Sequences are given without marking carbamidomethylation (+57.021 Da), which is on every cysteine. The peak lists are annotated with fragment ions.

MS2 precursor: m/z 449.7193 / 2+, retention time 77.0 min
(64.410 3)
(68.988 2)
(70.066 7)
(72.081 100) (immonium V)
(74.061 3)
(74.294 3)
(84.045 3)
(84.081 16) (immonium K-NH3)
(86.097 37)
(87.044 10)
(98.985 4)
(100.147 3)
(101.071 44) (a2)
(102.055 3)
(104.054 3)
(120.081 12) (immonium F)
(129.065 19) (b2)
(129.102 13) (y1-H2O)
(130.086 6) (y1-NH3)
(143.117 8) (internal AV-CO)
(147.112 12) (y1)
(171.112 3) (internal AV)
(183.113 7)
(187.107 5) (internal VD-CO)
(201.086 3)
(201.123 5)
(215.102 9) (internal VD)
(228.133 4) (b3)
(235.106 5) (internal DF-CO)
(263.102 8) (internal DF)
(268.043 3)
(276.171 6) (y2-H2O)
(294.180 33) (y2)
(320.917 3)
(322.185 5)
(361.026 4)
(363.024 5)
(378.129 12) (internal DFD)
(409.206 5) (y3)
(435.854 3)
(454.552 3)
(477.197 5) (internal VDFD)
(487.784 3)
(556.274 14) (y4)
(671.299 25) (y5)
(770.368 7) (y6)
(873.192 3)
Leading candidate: GAVDFDFK
How sure: secure, 99%
PTMs: none; Elemental formula: C42H59N9O13; Theoretical neutral mass: 897.4232 Da; Cleavages seen: 6 of 7; Taxon: Bacillus atrophaeus

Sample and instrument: Species sampled: Bacillus atrophaeus ATCC 9372. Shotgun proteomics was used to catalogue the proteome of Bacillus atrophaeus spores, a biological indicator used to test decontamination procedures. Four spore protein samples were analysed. Sample details: strain: ATCC 9372; material: spores; extract: SDS-PAGE single band, trypsin digest. Proteins were subjected to digestion with trypsin. Instrument of acquisition: Q Exactive HF.